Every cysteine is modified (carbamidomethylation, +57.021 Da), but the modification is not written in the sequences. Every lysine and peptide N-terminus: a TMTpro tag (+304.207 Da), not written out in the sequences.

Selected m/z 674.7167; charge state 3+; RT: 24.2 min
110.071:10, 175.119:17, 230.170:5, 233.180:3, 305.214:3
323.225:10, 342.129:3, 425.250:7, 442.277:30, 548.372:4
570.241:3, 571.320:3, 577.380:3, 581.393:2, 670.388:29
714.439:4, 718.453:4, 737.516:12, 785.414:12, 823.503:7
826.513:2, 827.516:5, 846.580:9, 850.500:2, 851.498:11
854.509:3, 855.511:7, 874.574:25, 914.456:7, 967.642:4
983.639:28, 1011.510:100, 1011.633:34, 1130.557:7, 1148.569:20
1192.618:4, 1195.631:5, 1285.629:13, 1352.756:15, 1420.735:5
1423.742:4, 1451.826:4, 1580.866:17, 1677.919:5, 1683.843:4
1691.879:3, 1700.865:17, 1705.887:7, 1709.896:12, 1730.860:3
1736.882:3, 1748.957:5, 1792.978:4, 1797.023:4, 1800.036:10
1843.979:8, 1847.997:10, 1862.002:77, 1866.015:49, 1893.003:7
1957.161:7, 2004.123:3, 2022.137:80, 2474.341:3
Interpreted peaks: y1 = 175.12; y4 = 442.28; y5 = 571.32; y6 = 670.39; y7 = 785.41; y8 = 914.46; y9 = 1011.51; y10 = 1148.57; y11 = 1285.63; b1 = 737.52; b2 = 874.57; b3 = 1011.63; b6 = 1352.76; b7 = 1451.83; b8 = 1580.87; b9 = 1677.92; b10 = 1748.96; y4-NH3 = 425.25; y10-H2O = 1130.56; a2 = 846.58; a3 = 983.64; prec = 2022.14; internal PED = 342.13; internal PEDVE = 570.24; immonium H = 110.07; intact tag = 305.21
ID: KHHPEDVEPAVR (firm)
Formula: C77[13C]14H146N22[15N]4O25 | Error: -1.0 ppm | Intensity explained: 60% | Bonds covered: 11 of 11 | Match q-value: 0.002 | Source protein: Aldo-keto reductase family 1 member A1 (Akr1a1, P51635) | Position in protein: 85-96 | Species: Rattus norvegicus | Peptide ends: one end was not made by the enzyme

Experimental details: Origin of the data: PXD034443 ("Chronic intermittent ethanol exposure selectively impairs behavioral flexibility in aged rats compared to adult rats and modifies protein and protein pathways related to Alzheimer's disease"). This sample is of Rattus norvegicus origin. Recorded for this sample: material: hippocampus; time: aged (70 weeks old at start); tmt mix: ethanol gavage and water gavage rats; fraction: 23. Cleavage enzyme: trypsin. Tandem mass spectra were obtained on Q Exactive HF.